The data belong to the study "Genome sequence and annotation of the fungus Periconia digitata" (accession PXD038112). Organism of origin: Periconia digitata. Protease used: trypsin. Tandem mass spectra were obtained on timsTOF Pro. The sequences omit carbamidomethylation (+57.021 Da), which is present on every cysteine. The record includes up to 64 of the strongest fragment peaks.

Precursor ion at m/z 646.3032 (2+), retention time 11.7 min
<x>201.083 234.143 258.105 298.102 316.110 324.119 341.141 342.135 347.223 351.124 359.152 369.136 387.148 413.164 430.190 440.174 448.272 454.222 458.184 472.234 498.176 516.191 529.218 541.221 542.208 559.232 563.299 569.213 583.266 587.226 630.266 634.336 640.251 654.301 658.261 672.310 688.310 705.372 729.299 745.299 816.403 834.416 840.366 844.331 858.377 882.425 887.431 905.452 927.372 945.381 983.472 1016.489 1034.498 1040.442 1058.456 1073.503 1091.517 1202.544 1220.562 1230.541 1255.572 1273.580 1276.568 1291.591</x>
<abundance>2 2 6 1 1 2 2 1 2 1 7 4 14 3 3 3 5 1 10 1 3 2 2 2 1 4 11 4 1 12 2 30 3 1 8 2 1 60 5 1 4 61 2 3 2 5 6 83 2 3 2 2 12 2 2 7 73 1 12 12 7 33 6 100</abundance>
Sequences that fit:
1) AEGEAEAADTISK: 99%
Mods: none
Intensity explained: 85%
Cleavages seen: 11 of 12
Source protein: Prohibitin (PDIGIT_LOCUS14069, A0A9W4UQ39)
Position in protein: 212-224
Protein's organism: Periconia digitata
Residues whose order the peaks leave open: S12-K13
Interpreted peaks: 201.083: b_2, 234.143: y_2, 258.105: b_3, 298.102: int. EGE-H2O, 316.110: int. EGE, 347.223: y_3, 359.152: a_4, 369.136: b_4-H2O, 387.148: b_4, 430.190: a_5, 440.174: b_5-H2O, 448.272: y_4, 458.184: b_5, 559.232: a_6, 563.299: y_5, 569.213: b_6-H2O, 587.226: b_6, 630.266: a_7, 634.336: y_6, 640.251: b_7-H2O, 658.261: b_7, 705.372: y_7, 729.299: b_8, 816.403: y_8-H2O, 834.416: y_8, 844.331: b_9, 887.431: y_9-H2O, 905.452: y_9, 927.372: b_10-H2O, 945.381: b_10, 1016.489: y_10-H2O, 1034.498: y_10, 1040.442: b_11-H2O, 1058.456: b_11, 1073.503: y_11-H2O, 1091.517: y_11, 1202.544: y_12-H2O, 1220.562: y_12, 1291.591: precursor